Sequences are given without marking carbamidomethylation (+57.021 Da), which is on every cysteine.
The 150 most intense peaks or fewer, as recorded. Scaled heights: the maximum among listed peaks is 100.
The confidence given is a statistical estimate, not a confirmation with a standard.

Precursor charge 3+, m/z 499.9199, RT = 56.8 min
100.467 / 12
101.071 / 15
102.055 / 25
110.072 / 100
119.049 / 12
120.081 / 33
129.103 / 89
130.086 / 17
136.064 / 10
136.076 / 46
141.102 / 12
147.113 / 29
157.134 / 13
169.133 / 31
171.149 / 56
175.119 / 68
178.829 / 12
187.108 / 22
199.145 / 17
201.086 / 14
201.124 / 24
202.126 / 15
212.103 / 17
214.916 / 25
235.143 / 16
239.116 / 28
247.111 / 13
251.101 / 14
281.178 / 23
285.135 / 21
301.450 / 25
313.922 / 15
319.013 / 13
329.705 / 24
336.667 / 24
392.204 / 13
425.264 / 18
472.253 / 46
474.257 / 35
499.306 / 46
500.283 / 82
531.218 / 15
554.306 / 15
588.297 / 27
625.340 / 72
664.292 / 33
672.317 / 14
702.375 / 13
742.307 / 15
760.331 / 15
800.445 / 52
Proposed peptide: THYEQTLAELHR, probability 99%
Modifications: none
Calculated monoisotopic mass: 1496.7372 Da
Precursor error: +0.5 ppm
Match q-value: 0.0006
Precursor neutral mass: 1496.738 Da
Residues whose order the peaks leave open: T1-H2, Y3-E4, Q5-T6, L10-H11
Fragment annotation: 110.072 -> imm(H), 625.340 -> y5, 175.119 -> y1, 136.076 -> imm(Y), 239.116 -> b2, 102.055 -> imm(E), 425.264 -> y3, 531.218 -> b4, 742.307 -> b6-H2O, 101.071 -> imm(Q), 760.331 -> b6, 554.306 -> y4

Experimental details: The sample was sourced from Sus scrofa domesticus. Proteolytic enzyme: trypsin. MS instrument: Q Exactive HF | fragmentation: HCD.